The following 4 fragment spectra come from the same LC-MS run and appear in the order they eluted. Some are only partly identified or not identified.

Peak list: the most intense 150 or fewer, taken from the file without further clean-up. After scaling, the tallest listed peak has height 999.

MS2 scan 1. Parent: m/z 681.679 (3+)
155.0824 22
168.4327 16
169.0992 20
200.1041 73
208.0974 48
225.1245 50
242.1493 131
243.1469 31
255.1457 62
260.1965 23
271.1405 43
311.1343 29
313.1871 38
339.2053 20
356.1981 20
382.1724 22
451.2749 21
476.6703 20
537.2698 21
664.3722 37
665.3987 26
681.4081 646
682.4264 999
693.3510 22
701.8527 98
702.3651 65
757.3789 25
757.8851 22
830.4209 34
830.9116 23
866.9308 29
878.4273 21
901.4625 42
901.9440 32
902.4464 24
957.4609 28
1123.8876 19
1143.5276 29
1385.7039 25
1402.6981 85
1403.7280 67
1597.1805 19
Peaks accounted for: -
ID: not identified
Measured neutral mass: 2042.015 Da

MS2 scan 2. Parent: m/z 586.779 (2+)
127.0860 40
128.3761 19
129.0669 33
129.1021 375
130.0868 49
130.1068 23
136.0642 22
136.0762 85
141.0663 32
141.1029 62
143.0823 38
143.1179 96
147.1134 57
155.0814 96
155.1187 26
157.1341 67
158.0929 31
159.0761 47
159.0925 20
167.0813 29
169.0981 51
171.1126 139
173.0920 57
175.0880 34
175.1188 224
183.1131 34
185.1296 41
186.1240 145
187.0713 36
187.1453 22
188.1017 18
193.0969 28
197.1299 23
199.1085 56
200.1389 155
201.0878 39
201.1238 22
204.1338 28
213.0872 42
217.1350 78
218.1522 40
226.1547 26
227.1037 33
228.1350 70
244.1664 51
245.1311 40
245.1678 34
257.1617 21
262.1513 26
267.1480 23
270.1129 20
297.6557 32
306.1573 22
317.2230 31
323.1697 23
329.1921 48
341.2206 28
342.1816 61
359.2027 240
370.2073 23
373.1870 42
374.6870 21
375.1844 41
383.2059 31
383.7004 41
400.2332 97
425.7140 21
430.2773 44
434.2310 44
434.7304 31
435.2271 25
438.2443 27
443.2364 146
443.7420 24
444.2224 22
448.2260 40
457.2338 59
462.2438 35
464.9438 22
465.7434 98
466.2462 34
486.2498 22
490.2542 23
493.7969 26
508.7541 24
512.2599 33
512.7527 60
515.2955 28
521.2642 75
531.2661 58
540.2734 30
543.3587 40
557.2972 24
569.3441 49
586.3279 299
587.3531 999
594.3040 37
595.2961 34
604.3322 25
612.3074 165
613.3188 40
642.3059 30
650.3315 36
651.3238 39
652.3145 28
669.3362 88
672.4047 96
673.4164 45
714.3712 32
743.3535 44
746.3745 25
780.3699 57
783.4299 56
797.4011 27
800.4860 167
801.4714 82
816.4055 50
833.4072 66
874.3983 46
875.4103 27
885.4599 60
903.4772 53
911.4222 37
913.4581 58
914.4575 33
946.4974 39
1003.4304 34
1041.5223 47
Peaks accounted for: -
ID: unidentified
Measured neutral mass: 1171.543 Da

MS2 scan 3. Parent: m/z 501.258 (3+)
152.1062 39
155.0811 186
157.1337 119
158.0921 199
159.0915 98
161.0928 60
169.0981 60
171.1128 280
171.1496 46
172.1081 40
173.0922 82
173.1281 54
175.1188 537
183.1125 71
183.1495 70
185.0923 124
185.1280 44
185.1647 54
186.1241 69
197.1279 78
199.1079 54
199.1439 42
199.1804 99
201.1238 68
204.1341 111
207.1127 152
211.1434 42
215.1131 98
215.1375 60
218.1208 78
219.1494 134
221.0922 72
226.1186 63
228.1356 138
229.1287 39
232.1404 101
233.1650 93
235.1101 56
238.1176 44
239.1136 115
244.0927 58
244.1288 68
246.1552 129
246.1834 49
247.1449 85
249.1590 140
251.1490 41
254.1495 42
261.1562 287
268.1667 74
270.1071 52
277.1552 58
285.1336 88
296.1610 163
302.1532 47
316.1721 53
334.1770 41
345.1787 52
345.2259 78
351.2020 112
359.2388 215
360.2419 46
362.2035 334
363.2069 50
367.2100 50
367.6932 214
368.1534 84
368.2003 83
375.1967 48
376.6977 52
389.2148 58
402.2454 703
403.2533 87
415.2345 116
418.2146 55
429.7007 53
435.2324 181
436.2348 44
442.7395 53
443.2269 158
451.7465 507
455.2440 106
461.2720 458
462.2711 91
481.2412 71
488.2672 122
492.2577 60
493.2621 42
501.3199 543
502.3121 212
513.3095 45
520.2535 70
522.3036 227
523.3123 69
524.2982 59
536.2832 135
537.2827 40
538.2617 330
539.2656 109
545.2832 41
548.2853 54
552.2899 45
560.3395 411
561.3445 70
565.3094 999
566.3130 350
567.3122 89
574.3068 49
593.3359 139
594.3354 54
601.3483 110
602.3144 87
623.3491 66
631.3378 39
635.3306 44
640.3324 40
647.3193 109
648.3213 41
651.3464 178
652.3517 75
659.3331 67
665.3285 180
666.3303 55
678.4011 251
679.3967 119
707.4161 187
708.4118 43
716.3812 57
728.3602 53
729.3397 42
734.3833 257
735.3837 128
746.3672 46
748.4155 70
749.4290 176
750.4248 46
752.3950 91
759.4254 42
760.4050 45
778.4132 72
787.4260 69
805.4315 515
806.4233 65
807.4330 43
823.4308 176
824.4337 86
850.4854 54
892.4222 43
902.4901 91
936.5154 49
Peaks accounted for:
| m/z | ion |
|---|---|
| 175.12 | y1 |
| 246.16 | y2 |
| 359.24 | y3 |
| 522.30 | y4 |
| 593.34 | y5 |
| 659.33 | b6 |
| 746.37 | b7 |
| 158.09 | y1-NH3 |
| 229.13 | y2-NH3 |
| 640.33 | y11-H2O++ |
| 728.36 | b7-H2O |
| 631.34 | a6 |
| 360.24 | y3 iso1 |
| 594.34 | y5 iso1 |
ID: FGFHGLSYAYIAR
Conf.: 85%
Modifications: none
Monoisotopic mass: 1500.7514 Da
Matched intensity: 10%
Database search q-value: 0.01
Measured neutral mass: 1500.752 Da
Residues the ladder does not order: F1-L6
Probably co-isolated: HTEIGLTAIYGIGR [z=3] - y2 232.14, b2 239.11, y3 345.23, b3 368.15, y4 402.25, b4 481.24, b5 538.26, y5 565.31, b6 651.35, y7 749.43, b7 752.40, b8 823.43, b9 936.52

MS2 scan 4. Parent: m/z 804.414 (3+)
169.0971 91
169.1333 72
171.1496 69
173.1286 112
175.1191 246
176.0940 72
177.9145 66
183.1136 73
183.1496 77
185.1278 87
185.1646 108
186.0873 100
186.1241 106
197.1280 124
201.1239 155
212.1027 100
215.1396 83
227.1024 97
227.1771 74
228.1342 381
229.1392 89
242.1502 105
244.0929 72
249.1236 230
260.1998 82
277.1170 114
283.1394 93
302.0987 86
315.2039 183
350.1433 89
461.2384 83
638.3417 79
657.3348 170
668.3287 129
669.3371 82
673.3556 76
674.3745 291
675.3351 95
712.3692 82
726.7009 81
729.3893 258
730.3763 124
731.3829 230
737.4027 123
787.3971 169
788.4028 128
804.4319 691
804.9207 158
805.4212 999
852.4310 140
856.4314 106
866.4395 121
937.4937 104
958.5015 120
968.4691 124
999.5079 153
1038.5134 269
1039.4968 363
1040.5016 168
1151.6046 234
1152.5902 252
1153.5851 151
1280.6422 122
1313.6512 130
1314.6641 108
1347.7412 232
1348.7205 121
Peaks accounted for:
| m/z | ion |
|---|---|
| 175.12 | y1 |
| 729.39 | y6 |
| 866.44 | y7 |
| 937.49 | y8 |
| 1038.51 | y9 |
| 1151.60 | y10 |
| 1347.74 | y12 |
| 674.37 | y12++ |
| 277.12 | b2 |
| 712.37 | y6-NH3 |
| 249.12 | a2 |
| 302.10 | internal DDA |
ID: EFLDDALIM(+15.99)PVLTAHPTEVQR
Conf.: 90%
Modifications: oxidation on M9
Monoisotopic mass: 2410.2202 Da
Matched intensity: 22%
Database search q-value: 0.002
Measured neutral mass: 2410.220 Da
Residues the ladder does not order: E1-F2, L3-M9, P10-V11, P16-Q20

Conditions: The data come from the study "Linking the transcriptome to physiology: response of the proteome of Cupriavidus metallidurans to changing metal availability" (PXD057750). In terms of species, the sample is from Cupriavidus metallidurans CH34. Sample details: medium: Tris-buffered mineral salt medium with sodium gluconate. The proteins underwent trypsin digestion. MS2 spectra: HCD, acquired on Orbitrap Exploris 480.